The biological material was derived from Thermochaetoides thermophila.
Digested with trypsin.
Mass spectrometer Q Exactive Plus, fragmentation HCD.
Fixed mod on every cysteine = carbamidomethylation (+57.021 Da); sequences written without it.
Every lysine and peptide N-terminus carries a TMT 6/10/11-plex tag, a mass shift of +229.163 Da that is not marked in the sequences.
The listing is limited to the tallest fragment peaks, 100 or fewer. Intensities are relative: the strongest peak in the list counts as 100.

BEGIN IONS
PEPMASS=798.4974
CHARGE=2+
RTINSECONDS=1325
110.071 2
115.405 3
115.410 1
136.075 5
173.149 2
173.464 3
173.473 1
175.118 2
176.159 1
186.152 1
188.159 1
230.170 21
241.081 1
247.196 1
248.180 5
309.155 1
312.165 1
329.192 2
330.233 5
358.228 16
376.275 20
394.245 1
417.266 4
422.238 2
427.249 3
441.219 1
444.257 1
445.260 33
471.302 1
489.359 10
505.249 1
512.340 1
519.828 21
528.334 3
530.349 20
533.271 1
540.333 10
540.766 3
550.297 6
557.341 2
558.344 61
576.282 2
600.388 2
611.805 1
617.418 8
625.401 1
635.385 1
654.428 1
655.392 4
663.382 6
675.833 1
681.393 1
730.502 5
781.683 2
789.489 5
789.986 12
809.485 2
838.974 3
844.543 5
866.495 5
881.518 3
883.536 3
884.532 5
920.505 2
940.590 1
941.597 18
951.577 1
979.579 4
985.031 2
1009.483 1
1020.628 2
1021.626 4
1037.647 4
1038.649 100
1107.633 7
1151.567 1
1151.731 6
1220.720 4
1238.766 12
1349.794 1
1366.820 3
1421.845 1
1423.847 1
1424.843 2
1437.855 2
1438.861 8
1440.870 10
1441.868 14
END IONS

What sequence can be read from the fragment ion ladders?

The precursor appears at m/z 798.4974 with charge 2+; its neutral mass is 1594.980 Da.

We read the y series from the C-terminus, starting from water plus a proton (19.018):
y1 376.275: +357.257 = K(+229.16)
y2 489.359: +113.084 = L/I
y3 617.418: +128.059 = Q
y4 730.502: +113.084 = L/I
y5 844.543: +114.041 = N
y6 941.597: +97.054 = P
y7 1038.649: +97.052 = P
y8 1151.731: +113.082 = L/I
y9 1238.766: +87.035 = S
Intact peptide (MH+) less the final y ion: 357.22 = Q with the terminal +229.16

In the b series, reading runs from the N-terminus and begins at a proton (1.007):
b1 358.228: +357.221 = Q with the terminal +229.16
b2 445.260: +87.032 = S
b3 558.344: +113.084 = L/I
b4 655.392: +97.048 = P
b6 866.495: +211.103 = a gap, perhaps N + P
b7 979.579: +113.084 = L/I
b8 1107.633: +128.054 = Q
b9 1220.720: +113.087 = L/I
The whole peptide (MH+ - H2O) lies 357.26 above the last b ion, matching K(+229.16)

Answer: the peptide is QSLPPNLQIK, with calculated mass 1594.981 Da. The ladders do not distinguish L from I.

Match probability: 0.99
Labelled peaks: 230.17: whole tag; 309.16: PPN internal; 330.23: a1; 358.23: b1; 376.28: y1; 417.27: a2; 422.24: LPPN internal; 427.25: b2-H2O; 445.26: b2; 471.30: y6++; 489.36: y2; 519.83: y7++; 530.35: a3; 540.33: b3-H2O; 550.30: PPNLQ internal; 558.34: b3; 600.39: y3-NH3; 617.42: y3; 655.39: b4; 663.38: PPNLQI internal; 730.50: y4; 789.49: p-H2O++; 789.99: p-NH3++; 844.54: y5; 866.50: b6; 941.60: y6; 951.58: a7; 979.58: b7; 1021.63: y7-NH3; 1038.65: y7; 1107.63: b8; 1151.73: y8; 1220.72: b9; 1238.77: y9